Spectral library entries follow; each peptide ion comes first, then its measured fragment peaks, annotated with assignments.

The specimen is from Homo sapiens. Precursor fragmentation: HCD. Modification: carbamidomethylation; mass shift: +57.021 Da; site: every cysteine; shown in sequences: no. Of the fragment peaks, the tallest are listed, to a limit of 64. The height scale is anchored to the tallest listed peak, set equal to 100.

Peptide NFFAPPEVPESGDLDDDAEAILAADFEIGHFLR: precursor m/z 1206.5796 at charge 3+
120.0812 29 immonium F
175.1194 8 y1
234.1241 36 a2
262.1190 47 b2
324.1560 21 PPE internal
333.1570 5
391.1767 8 b3-18
392.1580 6 b3-17
394.1766 7
395.2299 12
409.1875 100 b3
423.2244 57 PPEV internal
435.2724 8 y3
463.1977 6 b4-17
480.2250 24 b4
494.2621 12
509.7784 5 y8(2+)
572.3326 8 y4
629.3533 24 y5
638.3282 7 y11(2+)
649.3196 10 PPEVPE internal
683.7856 6
694.8713 8 y12(2+)
714.2960 7
719.3060 14
742.4374 14 y6
783.8273 16
819.3449 21
829.3229 5
871.4836 11 y7
875.8873 9
902.4440 30 b8
908.4022 13
944.3480 11
1018.5482 30 y8
1046.8374 58
1048.1594 7
1133.5771 27 y9
1136.5245 9
1144.4254 11
1204.6128 38 y10
1215.4640 8
1251.5430 7
1275.6510 46 y11
1328.5508 5
1350.1400 7 y25-17(2+)
1358.6465 56 y25(2+)
1360.6180 5
1366.5658 13
1388.7357 39 y12
1408.1846 6 y26(2+)
1437.6010 6
1501.8120 10 y13
1521.2339 14 y28(2+)
1560.7480 5 y29-18(2+)
1561.7152 8
1566.6494 7
1569.7596 77 y29(2+)
1572.8557 8 y14
1605.2797 6 y30(2+)
1637.6829 10
1772.9310 8 y16
1887.9541 5 y17
2003.9542 5
How sure: 0.99

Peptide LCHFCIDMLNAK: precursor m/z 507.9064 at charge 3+
110.0715 31 immonium H
120.0809 100 immonium F
129.1024 43 y1-18
130.0651 8
130.0863 19 y1-17
133.0428 20 immonium C(cam)
136.0757 29
143.1180 10
147.1127 35 y1
159.0918 15
173.1286 24
175.1185 8
201.1231 10 y2-17
217.1372 8
218.1504 29 y2
219.0790 14
219.1495 11
228.1339 13
233.1643 24
235.1074 81
244.1652 14
246.1277 9 a2
247.0758 13
255.1450 9
263.1024 52
263.1385 34
288.1408 33
298.0963 28
302.1612 8
315.1656 17 y3-17
332.1924 35 y3
343.2070 15
345.6459 36
359.1725 8 MLN internal
360.1537 9
362.1700 10
381.1490 10
402.1865 11
411.1822 30 b3
442.2762 8
445.1672 15 CHF internal
445.2767 38 y4
474.2014 10 DMLN internal
500.2197 9
506.2716 35
530.2549 12 a4
558.2465 18 b4
575.2742 8
576.3198 41 y5
605.1946 13 CHFC internal
627.2700 9
630.8310 8
653.3407 62
690.2755 11
691.3452 75 y6
704.8075 10 y11(2+)
705.3080 11 y11(2+) iso1
718.2815 36 b5
752.4100 26
754.3482 12
757.4479 24
804.4388 13 y7
833.2994 8
946.3791 12 b7
How sure: 0.99

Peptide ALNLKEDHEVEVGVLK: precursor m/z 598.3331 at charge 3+
129.1024 100 y1-18
130.0864 45 y1-17
136.0757 57
147.1128 78 y1
157.1335 85 a2
161.0747 18
166.0864 26
172.0717 29
175.1192 18
177.1026 8
183.1133 16
185.1286 36 b2
185.1655 20
199.1804 30
200.1399 15
201.1231 57
223.1067 25
227.1756 9
228.1344 21
229.1184 19
233.1647 18
260.1971 53 y2
271.1397 13
299.1718 25 b3
382.2207 14
387.2077 9
416.2868 22 y4
447.2453 9
461.2436 29 b8(2+)
476.2450 9
515.3538 16 y5
525.7659 37 b9(2+)
536.9583 21 y14(3+)
574.9872 14
591.2816 21
600.3033 23
625.8087 25
639.3113 41
643.3320 26
644.3987 20 y6
680.3177 8
689.3232 9
691.3727 28 y12(2+)
709.3563 25 b13-17(2+)
717.8667 25 b13(2+)
743.4595 34
747.9146 31 y13(2+)
752.3910 17
760.8517 8
763.4299 26
796.9196 15
804.9348 61 y14(2+)
806.4087 18
819.4382 8
839.4222 22
841.3434 8
872.5060 21 y8
937.4626 22
952.4545 28
953.4723 45
965.4267 16
967.5328 19
968.5319 22
969.5545 8
How sure: 0.99

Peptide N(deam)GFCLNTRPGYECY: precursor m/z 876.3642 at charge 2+
129.1025 8
133.0430 30 immonium C(cam)
136.0761 14 immonium Y
147.1130 8
165.1022 10
182.0810 14 y1
244.0749 8
246.1251 14
265.1177 8 YE-28 internal
272.0692 23 EC-18 internal
274.1190 14
275.1020 12 YE-18 internal
290.0802 11 EC internal
292.1294 15 a3
293.1129 4 YE internal
308.1068 13 FC internal
318.1447 4 PGY internal
320.1246 18 b3
324.1007 13 y2-18
325.0853 10
337.1507 18
342.1110 54 y2
355.1613 8
365.1276 4 GFC internal
392.1804 7
447.1868 18 PGYE internal
452.1605 17 a4
453.1489 9
462.1440 5 b4-18
480.1541 26 b4
502.2280 4
565.2427 13 a5
593.2377 9 b5
607.2173 12 PGYEC internal
645.3142 4
707.2791 4 b6
772.3399 4
788.2913 83 y6
790.3104 12 b7-18
790.9028 4
849.4059 9
936.4362 9 a8
944.3928 41 y7
964.4283 74 b8
978.4100 7
1045.4409 51 y8
1063.5142 5
1088.5994 9
1091.5007 9
1141.4655 8 y9-18
1142.4686 15
1159.4801 100 y9
1253.5686 4 a11
1254.5649 17 y10-18
1264.5453 8 b11-17
1272.5691 69 y10
1281.5670 21 b11
1283.5627 4
1295.6093 5
1382.6100 4 a12
1410.6001 32 b12
1411.6307 19
1415.5840 10 y11-17
1432.6030 33 y11
How sure: 0.99

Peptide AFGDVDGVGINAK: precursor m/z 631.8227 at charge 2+
101.0711 6
102.0553 8
110.0716 14
120.0810 100 immonium F
129.0659 3
129.1024 31 y1-18
130.0650 7
130.0863 16 y1-17
136.0758 33
141.1025 5
143.1179 7 GI-28 internal
147.1129 33 y1
157.1335 3
159.0910 12
170.0599 3
171.1125 3 GI internal
173.0558 4 GD internal
173.1285 3
175.1192 15
185.1645 9
187.0871 3
191.1178 93 a2
197.1285 3
200.1419 9
201.1239 13 y2-17
205.0975 7 FG internal
213.0867 9
213.1597 7
218.1499 3 y2
219.1129 39 b2
226.1188 3
229.1184 3
229.1551 3
244.1649 10
255.1489 10
260.1971 8
272.1237 6 GDV internal
272.1751 25
276.1339 12 b3
288.0825 3
288.2027 7
315.1658 6 y3-17
320.1245 16 FGD internal
332.1934 24 y3
342.1296 6
343.1604 6
345.1048 5
382.7247 5
391.1602 14 b4
462.2331 6
502.2992 27 y5
552.3610 9
646.3500 14
658.3882 31 y7
758.8620 3
759.4424 13
763.4358 12
773.4150 50 y8
872.4796 13 y9
895.4912 3
959.4830 6
960.4948 22
987.5103 6 y10
1044.5288 39 y11
How sure: 0.99

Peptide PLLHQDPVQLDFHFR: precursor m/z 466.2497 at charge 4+
110.0718 47 immonium H
120.0813 33 immonium F
169.1340 55 PV-28 internal
175.1194 25 y1
183.1497 47 a2
187.1445 52
197.1290 28 PV internal
211.1447 26 b2
215.1397 21
217.1504 19
223.1551 9 LH-28 internal
228.1351 9 VQ internal
230.1273 41 y3(2+)
231.1485 10 b4(2+)
239.6611 15
244.0935 8 QD internal
251.1509 22 LH internal
266.1247 11 HQ internal
285.1352 17 FH internal
295.1775 16 b5(2+)
303.6617 63 y4(2+)
322.1881 60 y2
324.2283 9 b3
325.1880 22 PVQ internal
339.1668 8
344.1776 13 b6-17(2+)
352.6908 100 b6(2+)
357.1768 8 QLD internal
361.1744 9 y5(2+)
364.2350 14 LLH internal
381.1527 27 HQD internal
386.8740 19 y9(3+)
392.2305 13
401.2175 16 b7(2+)
417.7174 15 y6(2+)
433.2930 15 a4
436.7542 19
450.7505 10 b8(2+)
459.2474 58 y3
461.2899 23 b4
472.7414 30 y7-18(2+)
473.2362 50 y7-17(2+)
481.7481 11 y7(2+)
494.2365 33 LHQD internal
513.5903 9 y12(3+)
514.7814 12 b9(2+)
531.2795 10 y8(2+)
571.2982 9 y9-17(2+)
579.8079 44 y9(2+)
591.2906 9
606.3156 84 y4
607.3212 87
686.3646 14 b6-18
704.3770 44 b6
720.4083 92
721.3422 83 y5
801.4283 9 b7
803.4391 8
834.4269 75 y6
900.4965 19 b8
945.4594 23 y7-17
962.4858 73 y7
1061.5522 12 y8
1062.5691 9
How sure: 0.99